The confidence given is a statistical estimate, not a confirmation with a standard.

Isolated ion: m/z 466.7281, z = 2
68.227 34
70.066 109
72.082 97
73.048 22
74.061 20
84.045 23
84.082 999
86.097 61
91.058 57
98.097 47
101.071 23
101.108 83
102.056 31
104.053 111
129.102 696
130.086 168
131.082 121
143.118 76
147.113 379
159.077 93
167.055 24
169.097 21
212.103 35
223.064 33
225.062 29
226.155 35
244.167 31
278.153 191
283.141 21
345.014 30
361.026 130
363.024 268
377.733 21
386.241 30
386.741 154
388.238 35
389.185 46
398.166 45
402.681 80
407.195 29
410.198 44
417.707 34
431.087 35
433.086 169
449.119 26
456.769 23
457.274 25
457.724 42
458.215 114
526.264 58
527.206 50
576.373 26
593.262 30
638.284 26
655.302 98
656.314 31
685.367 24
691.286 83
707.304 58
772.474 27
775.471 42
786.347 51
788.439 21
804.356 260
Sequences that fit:
* KPNADEMK (99%)
Modified residues: none
Molecular formula: C38H65N11O14S
Precursor error: -1.8 ppm
Bond coverage: 6 of 7
Protein match: Helicase-like transcription factor (HLTF, Q14527)
Position in protein: 989-996
Protein's organism: Homo sapiens
Order not shown by the fragments: A4-D5
Explained peaks:
68.227 34 ?
70.066 109 imm(P)
72.082 97 ?
73.048 22 ?
74.061 20 ?
84.045 23 imm(E-H2O)
84.082 999 imm(K-NH3)
86.097 61 ?
91.058 57 ?
98.097 47 ?
101.071 23 ?
101.108 83 a1
102.056 31 imm(E)
104.053 111 imm(M)
129.102 696 y1-H2O
130.086 168 y1-NH3
131.082 121 ?
143.118 76 ?
147.113 379 y1
159.077 93 ?
167.055 24 ?
169.097 21 ?
212.103 35 ?
223.064 33 ?
225.062 29 ?
226.155 35 b2
244.167 31 ?
278.153 191 y2
283.141 21 internal PNA
345.014 30 ?
361.026 130 ?
363.024 268 ?
377.733 21 ?
386.241 30 ?
386.741 154 ?
388.238 35 ?
389.185 46 y3-H2O
398.166 45 internal PNAD
402.681 80 y7++
407.195 29 y3
410.198 44 ?
417.707 34 ?
431.087 35 ?
433.086 169 ?
449.119 26 ?
456.769 23 ?
457.274 25 ?
457.724 42 p-H2O++
458.215 114 p-NH3++
526.264 58 b5
527.206 50 internal PNADE
576.373 26 ?
593.262 30 y5
638.284 26 b6-NH3
655.302 98 b6
656.314 31 ?
685.367 24 ?
691.286 83 ?
707.304 58 y6
772.474 27 ?
775.471 42 ?
786.347 51 b7
788.439 21 ?
804.356 260 y7

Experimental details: The specimen is from Homo sapiens. Cultured erythroid cells from cord blood progenitors sampled over days of differentiation; protein digestion with strong cation exchange fractionation into 4 fractions; LC-MS/MS on Q Exactive, label-free quantification. Sample conditions: strain: UT-7; material: cultured cells; fraction: SCX fraction 2; method: Q Exactive, label-free. Proteins were cut into peptides with trypsin. These are HCD spectra.